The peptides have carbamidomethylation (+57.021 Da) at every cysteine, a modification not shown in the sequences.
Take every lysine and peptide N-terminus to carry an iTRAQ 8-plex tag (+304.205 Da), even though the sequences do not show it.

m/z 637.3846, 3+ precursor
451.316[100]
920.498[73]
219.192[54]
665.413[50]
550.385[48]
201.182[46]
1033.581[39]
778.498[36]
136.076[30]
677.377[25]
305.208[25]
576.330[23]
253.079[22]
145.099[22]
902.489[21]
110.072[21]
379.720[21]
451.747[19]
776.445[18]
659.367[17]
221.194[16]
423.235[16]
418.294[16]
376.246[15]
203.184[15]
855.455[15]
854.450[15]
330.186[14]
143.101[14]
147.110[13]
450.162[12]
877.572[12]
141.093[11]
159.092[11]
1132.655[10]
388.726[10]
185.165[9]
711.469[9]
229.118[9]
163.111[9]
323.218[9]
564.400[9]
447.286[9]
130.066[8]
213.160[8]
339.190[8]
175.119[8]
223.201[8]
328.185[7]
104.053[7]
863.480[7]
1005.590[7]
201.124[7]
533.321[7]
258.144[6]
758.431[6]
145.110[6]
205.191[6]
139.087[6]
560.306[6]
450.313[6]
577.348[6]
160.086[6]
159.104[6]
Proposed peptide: AAETVSGLVLDVK (near certain)
Modifications: only the fixed ones; Calculated mass: 1909.1346 Da; Matched intensity: 50%; Bond coverage: 12 of 12; Measured neutral mass: 1909.132 Da; Residues the ladder does not order: none
Identified fragments:
mz,ion
185.165,int LV-CO
201.124,int TV
213.160,int LV
229.118,int LD
258.144,int SGL
328.185,int VLD
376.246,b1
447.286,b2
451.316,y1
550.385,y2
576.330,b3
659.367,b4-H2O
665.413,y3
677.377,b4
758.431,b5-H2O
776.445,b5
778.498,y4
863.480,b6
877.572,y5
902.489,b7-H2O
920.498,b7
1005.590,a8
1033.581,b8
1132.655,b9

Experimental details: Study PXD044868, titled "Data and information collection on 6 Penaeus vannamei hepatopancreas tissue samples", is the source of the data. Taxonomy: Penaeus vannamei. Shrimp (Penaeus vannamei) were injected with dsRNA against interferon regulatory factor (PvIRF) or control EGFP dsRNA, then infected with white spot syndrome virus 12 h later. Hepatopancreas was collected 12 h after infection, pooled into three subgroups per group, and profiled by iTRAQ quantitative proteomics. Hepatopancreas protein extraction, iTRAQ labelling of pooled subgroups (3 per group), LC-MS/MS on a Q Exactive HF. Conditions of this sample: material: hepatopancreas; treatment: white spot syndrome virus infection; time: 12 h post infection. Enzyme: trypsin. Acquisition was done on Q Exactive HF.